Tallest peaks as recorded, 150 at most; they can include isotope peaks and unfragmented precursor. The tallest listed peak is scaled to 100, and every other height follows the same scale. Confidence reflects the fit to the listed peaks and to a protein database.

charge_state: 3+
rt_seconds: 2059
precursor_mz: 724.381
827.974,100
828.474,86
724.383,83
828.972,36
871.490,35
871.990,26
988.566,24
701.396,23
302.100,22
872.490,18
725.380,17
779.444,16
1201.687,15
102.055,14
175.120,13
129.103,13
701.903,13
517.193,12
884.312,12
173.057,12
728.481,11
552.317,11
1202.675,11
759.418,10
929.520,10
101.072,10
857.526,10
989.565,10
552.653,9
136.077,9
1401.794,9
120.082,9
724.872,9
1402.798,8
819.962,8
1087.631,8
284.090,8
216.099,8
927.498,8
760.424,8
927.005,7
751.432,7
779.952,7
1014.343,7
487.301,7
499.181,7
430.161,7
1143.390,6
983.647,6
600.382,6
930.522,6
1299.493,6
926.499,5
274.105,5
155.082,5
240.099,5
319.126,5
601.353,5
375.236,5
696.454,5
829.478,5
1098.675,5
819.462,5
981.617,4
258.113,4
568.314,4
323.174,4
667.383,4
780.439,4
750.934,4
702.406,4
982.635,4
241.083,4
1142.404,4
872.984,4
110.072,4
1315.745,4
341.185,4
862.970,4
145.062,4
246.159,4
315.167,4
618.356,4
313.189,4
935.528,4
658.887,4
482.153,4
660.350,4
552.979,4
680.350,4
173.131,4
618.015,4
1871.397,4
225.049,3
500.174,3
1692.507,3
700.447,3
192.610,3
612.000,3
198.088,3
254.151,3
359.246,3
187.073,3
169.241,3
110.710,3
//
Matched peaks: 827.97 = y15(2+); 828.47 = y15(2+)+i; 724.38 = p(3+); 828.97 = y15(2+)+2i; 871.49 = y16(2+); 871.99 = y16(2+)+i; 988.57 = y8; 701.40 = y12(2+); 302.10 = b3; 872.49 = y16(2+)+2i; 779.44 = y14(2+); 1201.69 = y10; 102.06 = E immonium; 175.12 = y1; 701.90 = y12(2+)+i; 517.19 = b5; 173.06 = b2; 728.48 = y6; 101.07 = Q immonium; 857.53 = y7; 989.57 = y8+i; 1401.79 = y12; 1402.80 = y12+i; 819.96 = y15-NH3(2+)+i; 1087.63 = y9; 284.09 = b3-H2O; 216.10 = internal-QS; 927.01 = y17-NH3(2+); 751.43 = y13(2+)+i; 779.95 = y14(2+)+i; 487.30 = y4; 499.18 = b5-H2O; 430.16 = b4; 600.38 = y5; 926.50 = y17-H2O(2+); 274.11 = a3; 155.08 = internal-PG; 601.35 = y10(2+); 829.48 = y15(2+)+3i; 819.46 = y15-NH3(2+); 568.31 = internal-PGVSLN; 750.93 = y13(2+); 702.41 = y12(2+)+2i; 872.98 = y16(2+)+3i; 341.19 = internal-SPGV; 862.97 = y16-NH3(2+); 145.06 = a2; 246.16 = y2; 315.17 = internal-SLN; 313.19 = internal-QIA; 935.53 = y17(2+); 500.17 = b5-NH3; 198.09 = internal-QS-H2O; 254.15 = internal-PGV; 359.25 = y3; 187.07 = internal-GE
Peptide: DGEQSPGVSLNVMEKLQIAR
Match probability: 99%
Modifications: none
Chemical formula: C91H155N27O32S
Calculated monoisotopic mass: 2170.1052 Da
Share of listed intensity explained: 73%
Bonds covered: 17 of 19
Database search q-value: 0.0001
Source protein: 2-isopropylmalate synthase (leuA, A0A1M6E579)
Neutral mass: 2170.121 Da
Residues the ladder does not order: D1-G2, S9-L10

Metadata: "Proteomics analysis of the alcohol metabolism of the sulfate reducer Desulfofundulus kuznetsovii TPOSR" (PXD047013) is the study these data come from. Organism: Desulfofundulus sp. TPOSR. Sample conditions: strain: TPOSR (DSM 110707); genome: GCF_011393055.1; material: cells; treatment: lactate (20 mM) as electron donor; time: mid-exponential phase. Cleavage enzyme: trypsin. Instrument: Orbitrap Exploris 480; fragmentation: HCD.